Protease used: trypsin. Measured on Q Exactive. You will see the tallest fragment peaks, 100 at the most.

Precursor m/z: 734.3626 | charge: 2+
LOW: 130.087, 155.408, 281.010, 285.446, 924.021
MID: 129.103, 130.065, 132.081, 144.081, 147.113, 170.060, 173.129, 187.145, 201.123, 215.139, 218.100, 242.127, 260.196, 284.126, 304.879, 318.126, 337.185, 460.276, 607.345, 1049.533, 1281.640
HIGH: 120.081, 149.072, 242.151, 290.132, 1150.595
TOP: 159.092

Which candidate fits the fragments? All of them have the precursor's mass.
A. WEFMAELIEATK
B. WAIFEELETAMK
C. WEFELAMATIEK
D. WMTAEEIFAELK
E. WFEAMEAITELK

Candidate D.

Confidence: 99%
Marked peaks: 159.09 is Imm-W; 290.13 is a2; 1150.60 is y10; 120.08 is Imm-F; 147.11 is y1; 129.10 is y1-H2O; 607.35 is y5; 460.28 is y4; 260.20 is y2; 318.13 is b2; 1281.64 is y11; 130.09 is y1-NH3